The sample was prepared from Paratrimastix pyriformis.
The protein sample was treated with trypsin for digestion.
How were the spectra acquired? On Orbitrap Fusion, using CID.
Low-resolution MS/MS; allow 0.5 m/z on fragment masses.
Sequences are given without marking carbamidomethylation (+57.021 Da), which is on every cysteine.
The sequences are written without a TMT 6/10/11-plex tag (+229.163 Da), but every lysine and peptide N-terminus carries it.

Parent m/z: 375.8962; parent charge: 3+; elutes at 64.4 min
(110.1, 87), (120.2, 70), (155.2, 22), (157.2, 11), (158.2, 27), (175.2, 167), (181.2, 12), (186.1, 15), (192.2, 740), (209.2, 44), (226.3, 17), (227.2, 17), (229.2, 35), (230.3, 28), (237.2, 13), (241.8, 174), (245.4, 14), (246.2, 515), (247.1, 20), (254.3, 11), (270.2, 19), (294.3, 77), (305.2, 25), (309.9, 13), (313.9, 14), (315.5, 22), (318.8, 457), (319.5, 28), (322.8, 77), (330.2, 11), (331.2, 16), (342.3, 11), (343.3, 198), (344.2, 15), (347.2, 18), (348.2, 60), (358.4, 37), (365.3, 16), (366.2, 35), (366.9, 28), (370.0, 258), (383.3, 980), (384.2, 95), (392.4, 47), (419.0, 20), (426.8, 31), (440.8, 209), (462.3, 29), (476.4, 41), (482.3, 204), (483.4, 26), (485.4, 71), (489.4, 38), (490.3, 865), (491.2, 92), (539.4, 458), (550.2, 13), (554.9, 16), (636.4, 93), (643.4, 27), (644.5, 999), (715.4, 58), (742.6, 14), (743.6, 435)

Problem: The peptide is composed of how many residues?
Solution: It contains 8 residues.

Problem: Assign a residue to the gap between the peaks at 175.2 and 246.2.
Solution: Difference 71.0, in line with alanine (A) (residue mass 71.0).

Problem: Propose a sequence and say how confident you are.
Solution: IFPGVHAR
Confidence: very high

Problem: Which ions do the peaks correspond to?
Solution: y1 (175.2) | y2 (246.2) | y3 (383.3) | y3^2+ (192.2) | y4 (482.3) | y4^2+ (241.8) | y5 (539.4) | y6 (636.4) | y6^2+ (318.8) | y7^2+ (392.4) | b1 (343.3) | b2 (490.3) | b4 (644.5) | b4^2+ (322.8) | b5 (743.6) | b6^2+ (440.8) | b7^2+ (476.4) | y1-17 (158.2) | y2-17 (229.2) | y3-17 (366.2) | a2 (462.3) | p-18^3+ (370.0) | Imm-H (110.1) | Imm-F (120.2) | y3 13C (384.2) | y4 13C (483.4) | b2 13C (491.2)

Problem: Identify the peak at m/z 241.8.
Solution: m/z 241.8 is assigned as y4^2+, that is, the last 4 residues (VHAR), charge 2+.

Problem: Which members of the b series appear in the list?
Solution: b1, b2, b4, b5, b6 and b7.